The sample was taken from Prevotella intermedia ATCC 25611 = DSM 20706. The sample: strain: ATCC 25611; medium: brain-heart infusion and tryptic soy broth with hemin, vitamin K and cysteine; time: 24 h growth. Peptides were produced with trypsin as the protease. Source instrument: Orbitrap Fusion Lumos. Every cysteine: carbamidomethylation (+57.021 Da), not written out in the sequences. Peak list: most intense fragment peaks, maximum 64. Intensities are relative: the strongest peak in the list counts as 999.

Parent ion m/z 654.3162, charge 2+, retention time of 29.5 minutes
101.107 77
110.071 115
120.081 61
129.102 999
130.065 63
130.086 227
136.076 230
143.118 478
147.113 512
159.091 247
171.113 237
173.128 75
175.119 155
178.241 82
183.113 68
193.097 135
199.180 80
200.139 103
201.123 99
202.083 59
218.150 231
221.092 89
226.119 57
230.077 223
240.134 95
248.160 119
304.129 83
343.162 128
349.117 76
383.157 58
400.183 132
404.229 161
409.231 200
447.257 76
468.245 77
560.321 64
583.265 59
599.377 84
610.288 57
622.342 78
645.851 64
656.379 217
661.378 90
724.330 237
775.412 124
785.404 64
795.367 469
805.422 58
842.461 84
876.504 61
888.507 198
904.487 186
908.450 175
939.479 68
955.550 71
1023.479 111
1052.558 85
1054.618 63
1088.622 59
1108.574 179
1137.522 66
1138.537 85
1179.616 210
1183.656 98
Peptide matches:
  GINDLANM(+31.99)AQTK (confidence 0.90)
PTMs: dioxidation on M8
Chemical formula: C52H90N16O21S
Share of listed intensity explained: 45%
Order not shown by the fragments: G1-I2, A9-Q10
Peaks accounted for:
101.107 77 imm(K)
110.071 115 ?
120.081 61 ?
129.102 999 y1-18
130.065 63 ?
130.086 227 y1-17
136.076 230 ?
143.118 478 a2
147.113 512 y1
159.091 247 ?
171.113 237 b2
173.128 75 ?
175.119 155 ?
178.241 82 ?
183.113 68 ?
193.097 135 ?
199.180 80 ?
200.139 103 ?
201.123 99 ?
202.083 59 ?
218.150 231 ?
221.092 89 ?
226.119 57 ?
230.077 223 ?
240.134 95 ?
248.160 119 y2
304.129 83 ?
343.162 128 IND internal
349.117 76 ANM(+31.99) internal
383.157 58 b4-17
400.183 132 b4
404.229 161 ?
409.231 200 ?
447.257 76 y4
468.245 77 ?
560.321 64 ?
583.265 59 ?
599.377 84 ?
610.288 57 y5
622.342 78 ?
645.851 64 ?
656.379 217 ?
661.378 90 ?
724.330 237 y6
775.412 124 ?
785.404 64 ?
795.367 469 y7
805.422 58 ?
842.461 84 ?
876.504 61 ?
888.507 198 ?
904.487 186 ?
908.450 175 y8
939.479 68 ?
955.550 71 ?
1023.479 111 y9
1052.558 85 ?
1054.618 63 ?
1088.622 59 ?
1108.574 179 ?
1137.522 66 y10
1138.537 85 ?
1179.616 210 ?
1183.656 98 ?